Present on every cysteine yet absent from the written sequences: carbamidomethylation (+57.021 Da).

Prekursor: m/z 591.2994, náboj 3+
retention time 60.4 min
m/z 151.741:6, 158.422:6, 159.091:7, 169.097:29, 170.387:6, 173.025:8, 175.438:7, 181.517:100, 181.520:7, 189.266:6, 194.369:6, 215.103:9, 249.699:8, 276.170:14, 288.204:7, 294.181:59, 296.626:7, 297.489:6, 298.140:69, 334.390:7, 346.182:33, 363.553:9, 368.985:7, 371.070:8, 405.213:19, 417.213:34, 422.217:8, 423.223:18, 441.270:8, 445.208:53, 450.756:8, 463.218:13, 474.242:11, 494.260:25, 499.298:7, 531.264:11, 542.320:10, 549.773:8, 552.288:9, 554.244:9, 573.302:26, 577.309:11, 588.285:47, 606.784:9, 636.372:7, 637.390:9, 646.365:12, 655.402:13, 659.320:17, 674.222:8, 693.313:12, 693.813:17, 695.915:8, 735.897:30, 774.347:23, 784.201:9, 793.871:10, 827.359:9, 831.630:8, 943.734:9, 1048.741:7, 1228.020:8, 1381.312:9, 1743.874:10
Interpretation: VDILTLEDVDAGGGAGGGR, 0.99
Chemical formula: C73H122N22O29
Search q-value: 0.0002
Order not shown by the fragments: V1-D2, E7-V9, G14-A15, G16-R19
Explained peaks:
y4 346.182
y6 474.242
y7 531.264
y8 588.285
y9 659.320
y10 774.347
b2 215.103
b4 441.270
b5 542.320
b6 655.402
y14-H2O++ 606.784
b6-H2O 637.390

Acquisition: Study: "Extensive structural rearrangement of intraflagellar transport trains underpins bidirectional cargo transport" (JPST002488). The sample was sourced from Chlamydomonas reinhardtii. Conditions of this sample: strain: CC-4422 (dhc1b-3, mt+); genotype: dhc1b-3 temperature-sensitive dynein-2 heavy chain mutant; material: cilia; treatment: 34 °C for 10 hours, in situ DSSO cross-linking; medium: Tris-acetate-phosphate (TAP); extract: DSSO cross-linked peptides, size exclusion chromatography fraction; fraction: SEC C4. The proteins underwent trypsin digestion. Mass spectrometer: Orbitrap Eclipse.